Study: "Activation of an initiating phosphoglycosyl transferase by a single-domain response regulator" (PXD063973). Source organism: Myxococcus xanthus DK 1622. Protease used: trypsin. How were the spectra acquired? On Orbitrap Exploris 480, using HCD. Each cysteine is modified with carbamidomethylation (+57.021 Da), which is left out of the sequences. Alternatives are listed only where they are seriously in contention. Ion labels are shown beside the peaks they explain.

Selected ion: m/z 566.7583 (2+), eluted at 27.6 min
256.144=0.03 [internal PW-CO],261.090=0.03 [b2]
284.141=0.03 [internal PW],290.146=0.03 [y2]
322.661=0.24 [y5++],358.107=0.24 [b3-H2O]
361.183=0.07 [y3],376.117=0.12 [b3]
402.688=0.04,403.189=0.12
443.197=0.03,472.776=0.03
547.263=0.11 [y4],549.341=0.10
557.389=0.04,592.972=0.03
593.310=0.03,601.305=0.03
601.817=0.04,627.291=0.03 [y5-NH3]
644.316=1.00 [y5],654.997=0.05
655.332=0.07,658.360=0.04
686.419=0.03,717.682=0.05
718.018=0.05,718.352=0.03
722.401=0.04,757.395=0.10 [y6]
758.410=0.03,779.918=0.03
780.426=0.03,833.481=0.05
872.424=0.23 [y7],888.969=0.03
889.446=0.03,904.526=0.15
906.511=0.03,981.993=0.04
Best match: EMDLPWADR [very strong]
Mods: none
Formula: C49H73N13O16S
Calculated mass: 1131.5019 Da
Error: +0.1 ppm
Explained intensity: 64%
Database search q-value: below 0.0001
Source protein: Arginine--tRNA ligase (argS, Q1D785)
Residues: 350-358
Neutral mass: 1131.502 Da
Residues whose order the peaks leave open: E1-M2, D8-R9